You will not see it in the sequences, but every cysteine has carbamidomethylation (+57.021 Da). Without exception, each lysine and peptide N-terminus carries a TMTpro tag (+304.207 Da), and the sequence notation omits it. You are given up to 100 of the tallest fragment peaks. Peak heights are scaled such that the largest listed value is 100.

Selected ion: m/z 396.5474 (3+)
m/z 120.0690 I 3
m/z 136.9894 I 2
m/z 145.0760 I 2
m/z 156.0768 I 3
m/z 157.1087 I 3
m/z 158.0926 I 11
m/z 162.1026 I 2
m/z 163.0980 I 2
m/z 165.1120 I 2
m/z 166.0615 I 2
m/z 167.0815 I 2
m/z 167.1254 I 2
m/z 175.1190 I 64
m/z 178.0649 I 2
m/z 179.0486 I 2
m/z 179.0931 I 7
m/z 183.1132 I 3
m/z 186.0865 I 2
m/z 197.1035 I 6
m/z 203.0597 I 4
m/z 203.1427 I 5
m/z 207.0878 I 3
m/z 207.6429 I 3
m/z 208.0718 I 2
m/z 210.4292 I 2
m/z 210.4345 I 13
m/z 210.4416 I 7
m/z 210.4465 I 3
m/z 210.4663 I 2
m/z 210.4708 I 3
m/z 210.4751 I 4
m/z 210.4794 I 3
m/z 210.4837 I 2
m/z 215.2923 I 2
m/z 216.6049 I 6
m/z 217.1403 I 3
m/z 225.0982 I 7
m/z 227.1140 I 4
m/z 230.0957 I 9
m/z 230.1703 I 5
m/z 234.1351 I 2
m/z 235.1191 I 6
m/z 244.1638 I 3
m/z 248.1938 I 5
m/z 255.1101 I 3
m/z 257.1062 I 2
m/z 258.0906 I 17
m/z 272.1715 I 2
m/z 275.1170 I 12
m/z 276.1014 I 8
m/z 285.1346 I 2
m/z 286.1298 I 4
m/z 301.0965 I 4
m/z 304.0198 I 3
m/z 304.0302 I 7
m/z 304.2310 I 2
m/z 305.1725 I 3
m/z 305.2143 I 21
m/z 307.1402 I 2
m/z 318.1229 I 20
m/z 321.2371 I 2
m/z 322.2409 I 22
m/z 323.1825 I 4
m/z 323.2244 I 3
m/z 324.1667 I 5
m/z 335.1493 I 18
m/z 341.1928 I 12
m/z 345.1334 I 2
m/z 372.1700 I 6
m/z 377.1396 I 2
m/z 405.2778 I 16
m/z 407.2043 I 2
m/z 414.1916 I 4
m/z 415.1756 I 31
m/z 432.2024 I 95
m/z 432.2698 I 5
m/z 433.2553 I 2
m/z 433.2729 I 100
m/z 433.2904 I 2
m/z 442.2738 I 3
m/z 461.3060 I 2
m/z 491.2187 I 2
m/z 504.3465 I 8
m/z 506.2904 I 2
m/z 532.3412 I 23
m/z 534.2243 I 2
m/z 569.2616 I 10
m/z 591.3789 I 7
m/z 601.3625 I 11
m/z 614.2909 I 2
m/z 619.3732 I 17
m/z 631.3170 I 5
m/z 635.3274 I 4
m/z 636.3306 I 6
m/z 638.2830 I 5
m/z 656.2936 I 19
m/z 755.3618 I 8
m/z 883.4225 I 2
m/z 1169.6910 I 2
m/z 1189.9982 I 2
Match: QVSHPCR
Chance of being right: 99%
Runners-up: none in contention
Theoretical neutral mass: 1186.6202 Da; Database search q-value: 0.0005; Protein's organism: Rattus norvegicus; Observed mass: 1186.620 Da
Annotated peaks: 433.2729 [b1], 432.2024 [y3], 175.1190 [y1], 415.1756 [y3-NH3], 532.3412 [b2], 305.2143 [cleaved tag], 318.1229 [y2-NH3], 656.2936 [y5], 335.1493 [y2], 619.3732 [b3], 258.0906 [int PC], 405.2778 [a1], 601.3625 [b3-H2O], 158.0926 [y1-NH3], 569.2616 [y4], 230.0957 [int PC-CO], 755.3618 [y6], 504.3465 [a2], 225.0982 [int SH], 591.3789 [a3], 216.6049 [y3++], 197.1035 [int SH-CO], 235.1191 [int HP], 324.1667 [int VSH], 638.2830 [y5-H2O], 414.1916 [y3-H2O], 207.0878 [int SH-H2O], 157.1087 [y1-H2O], 285.1346 [y4++]

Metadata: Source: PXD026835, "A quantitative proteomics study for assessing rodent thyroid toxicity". Species sampled: Rattus norvegicus. Sample conditions: strain: Wistar (RjHan:WI), male; material: liver; fraction: 2. The protease here was trypsin. MS/MS on Q Exactive HF, fragmentation by HCD.